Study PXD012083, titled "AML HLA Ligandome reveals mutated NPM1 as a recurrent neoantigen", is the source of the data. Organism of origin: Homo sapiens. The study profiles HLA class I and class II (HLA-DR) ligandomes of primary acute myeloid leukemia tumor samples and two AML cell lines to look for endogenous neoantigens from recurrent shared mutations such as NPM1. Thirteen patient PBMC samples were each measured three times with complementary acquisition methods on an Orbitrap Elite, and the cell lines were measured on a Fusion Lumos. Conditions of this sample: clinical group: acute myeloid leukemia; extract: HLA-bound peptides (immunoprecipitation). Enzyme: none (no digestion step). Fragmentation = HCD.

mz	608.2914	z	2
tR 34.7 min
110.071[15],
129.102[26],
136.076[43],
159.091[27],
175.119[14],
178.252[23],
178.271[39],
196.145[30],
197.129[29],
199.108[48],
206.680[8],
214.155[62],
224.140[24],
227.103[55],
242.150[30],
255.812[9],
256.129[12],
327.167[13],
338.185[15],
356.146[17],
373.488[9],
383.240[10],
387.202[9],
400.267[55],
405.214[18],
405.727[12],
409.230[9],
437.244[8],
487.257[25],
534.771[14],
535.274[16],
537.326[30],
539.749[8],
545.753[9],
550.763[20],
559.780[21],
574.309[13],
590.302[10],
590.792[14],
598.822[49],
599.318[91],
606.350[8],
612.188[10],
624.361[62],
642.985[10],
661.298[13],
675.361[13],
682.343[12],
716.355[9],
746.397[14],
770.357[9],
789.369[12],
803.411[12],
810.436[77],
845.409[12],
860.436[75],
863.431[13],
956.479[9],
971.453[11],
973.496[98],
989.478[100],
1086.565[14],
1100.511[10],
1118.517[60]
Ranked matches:
1) PEEGGATHVYR - 99%
PTMs: none
Chemical formula: C52H78N16O18
Calculated monoisotopic mass: 1214.5680 Da
Precursor error: +0.2 ppm
Intensity explained: 33%
Bond coverage: 10 of 10
From protein: A-kinase-interacting protein 1 (AKIP1, Q9NQ31)
Location: 108-118
Observed mass: 1214.568 Da
Ions assigned: 175.119 = y1; 338.185 = y2; 437.244 = y3; 574.309 = y4; 675.361 = y5; 746.397 = y6; 803.411 = y7; 860.436 = y8; 989.478 = y9; 1118.517 = y10; 227.103 = b2; 356.146 = b3; 971.453 = y9-H2O; 1100.511 = y10-H2O; 550.763 = y10-H2O^2+; 199.108 = a2; 110.071 = immonium H; 136.076 = immonium Y
Further peaks fit a co-eluting peptide: QLYWSHPRK (2+), giving 242.150 = b2; 400.267 = y3; 405.214 = b3; 537.326 = y4; 624.361 = y5; 810.436 = y6; 973.496 = y7